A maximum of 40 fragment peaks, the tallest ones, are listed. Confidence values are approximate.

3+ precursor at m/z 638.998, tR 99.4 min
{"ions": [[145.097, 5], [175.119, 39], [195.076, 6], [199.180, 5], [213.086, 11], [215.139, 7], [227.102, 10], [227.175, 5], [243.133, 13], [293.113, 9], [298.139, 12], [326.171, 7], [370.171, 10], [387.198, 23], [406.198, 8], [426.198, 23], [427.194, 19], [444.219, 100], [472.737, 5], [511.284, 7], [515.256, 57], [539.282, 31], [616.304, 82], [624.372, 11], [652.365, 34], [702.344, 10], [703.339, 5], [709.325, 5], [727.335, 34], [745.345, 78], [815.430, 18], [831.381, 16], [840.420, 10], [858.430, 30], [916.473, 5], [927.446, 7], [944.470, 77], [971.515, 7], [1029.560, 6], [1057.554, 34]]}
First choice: LPEAQLYELLETAGPDR (very high)
Elemental formula: C85H135N21O29
Monoisotopic mass: 1913.9735 Da
Bond coverage: 11 of 16
Measured neutral mass: 1913.972 Da
Matched peaks: y1 = 175.119; y3 = 387.198; y4 = 444.219; y5 = 515.256; y6 = 616.304; y7 = 745.345; y8 = 858.430; y9 = 971.515; b5 = 539.282; b6 = 652.365; b7 = 815.430; b8 = 944.470; b9 = 1057.554; y3-NH3 = 370.171; y4-NH3 = 427.194; y7-H2O = 727.335; y8-H2O = 840.420; b8-NH3 = 927.446; a5 = 511.284; a6 = 624.372; a8 = 916.473; a9 = 1029.560; int(LL-CO) = 199.180; int(PD) = 213.086; int(EL-CO) = 215.139; int(PE) = 227.102; int(LL) = 227.175; int(EL) = 243.133; int(YE) = 293.113; int(PEA) = 298.139; int(LYE) = 406.198; int(PEAQ) = 426.198; int(PEAQLY) = 702.344

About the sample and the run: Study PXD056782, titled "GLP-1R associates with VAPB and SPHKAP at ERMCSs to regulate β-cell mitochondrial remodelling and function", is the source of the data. The sample was prepared from Rattus norvegicus. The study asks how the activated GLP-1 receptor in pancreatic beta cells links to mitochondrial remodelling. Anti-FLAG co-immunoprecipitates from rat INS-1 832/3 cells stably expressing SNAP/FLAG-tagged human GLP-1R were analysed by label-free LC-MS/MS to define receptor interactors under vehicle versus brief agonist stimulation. Sample details: material: beta cell line (insulinoma cells); extract: anti-FLAG co-immunoprecipitate, on-bead tryptic digest. The proteins were cleaved with trypsin. The instrument was Q Exactive, and the fragmentation method was HCD.